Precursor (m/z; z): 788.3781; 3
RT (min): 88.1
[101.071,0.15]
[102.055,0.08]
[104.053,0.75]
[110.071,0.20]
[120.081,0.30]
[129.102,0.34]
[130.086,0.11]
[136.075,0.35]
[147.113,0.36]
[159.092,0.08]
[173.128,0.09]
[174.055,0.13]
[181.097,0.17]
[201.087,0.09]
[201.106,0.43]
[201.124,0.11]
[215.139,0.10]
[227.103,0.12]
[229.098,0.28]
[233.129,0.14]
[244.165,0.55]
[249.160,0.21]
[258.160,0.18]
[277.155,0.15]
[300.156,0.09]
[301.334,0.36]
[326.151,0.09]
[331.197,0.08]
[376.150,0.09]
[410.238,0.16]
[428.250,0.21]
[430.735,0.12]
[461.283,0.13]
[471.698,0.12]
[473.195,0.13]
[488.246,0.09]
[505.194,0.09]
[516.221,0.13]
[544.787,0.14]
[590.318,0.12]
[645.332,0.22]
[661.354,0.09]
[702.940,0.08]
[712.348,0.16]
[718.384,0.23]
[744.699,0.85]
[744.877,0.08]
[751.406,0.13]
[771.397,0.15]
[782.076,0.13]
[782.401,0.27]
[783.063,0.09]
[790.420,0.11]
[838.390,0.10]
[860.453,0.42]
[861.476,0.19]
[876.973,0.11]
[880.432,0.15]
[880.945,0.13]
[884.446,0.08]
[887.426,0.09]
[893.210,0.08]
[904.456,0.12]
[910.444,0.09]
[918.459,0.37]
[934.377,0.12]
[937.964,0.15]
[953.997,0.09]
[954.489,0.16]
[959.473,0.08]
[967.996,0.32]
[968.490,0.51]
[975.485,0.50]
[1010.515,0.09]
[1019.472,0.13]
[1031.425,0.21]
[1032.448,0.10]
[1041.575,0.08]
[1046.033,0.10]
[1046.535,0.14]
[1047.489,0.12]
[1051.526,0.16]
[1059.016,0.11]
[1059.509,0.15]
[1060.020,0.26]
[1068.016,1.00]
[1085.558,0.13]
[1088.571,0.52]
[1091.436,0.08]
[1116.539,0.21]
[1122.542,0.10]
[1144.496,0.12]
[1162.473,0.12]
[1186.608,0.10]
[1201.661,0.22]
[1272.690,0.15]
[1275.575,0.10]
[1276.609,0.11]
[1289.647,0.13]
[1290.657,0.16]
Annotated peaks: 101.07 immonium Q; 102.06 immonium E; 104.05 immonium M; 129.10 y1-H2O; 130.09 y1-NH3; 136.08 immonium Y; 147.11 y1; 201.11 a2; 229.10 b2; 300.16 internal-IDA; 326.15 b3; 376.15 internal-PYD; 430.74 y8 2+; 461.28 y4; 488.25 y9 2+; 505.19 internal-PYDE; 544.79 y10 2+; 590.32 y5; 712.35 y19 3+; 718.38 y6; 744.70 y20 3+; 751.41 y14 2+; 771.40 y7-H2O; 860.45 y8; 880.43 y16 2+; 937.96 y17 2+; 975.49 y9; 1019.47 y18 2+; 1059.02 y19-H2O 2+; 1059.51 y19-NH3 2+; 1060.02 y19-NH3 2+ iso1; 1068.02 y19 2+; 1088.57 y10; 1091.44 b9; 1116.54 y20 2+; 1162.47 b10; 1201.66 y11; 1272.69 y12; 1275.58 b11
ID: MPPYDEETQAIIDAAQEARSK
Confidence: firm
Chemical formula: C100H159N27O37S
Monoisotopic mass: 2362.1111 Da
Share of listed intensity explained: 51%
Backbone bonds with an ion: 15 of 20
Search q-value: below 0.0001
From protein: Glucosidase 2 subunit beta (Prkcsh, O08795)
Species: Mus musculus
Residues the ladder does not order: T8-Q9, A18-S20

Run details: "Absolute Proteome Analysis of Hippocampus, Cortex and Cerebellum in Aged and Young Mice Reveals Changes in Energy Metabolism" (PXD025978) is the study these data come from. Sample: Mus musculus. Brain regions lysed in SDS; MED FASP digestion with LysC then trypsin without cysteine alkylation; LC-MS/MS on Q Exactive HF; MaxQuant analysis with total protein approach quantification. Recorded for this sample: strain: C57BL/10J; extract: SDS lysate, MED FASP LysC and trypsin digest. Proteins were proteolysed with trypsin. Mass spectrometer: Q Exactive HF. Fragmentation method: HCD.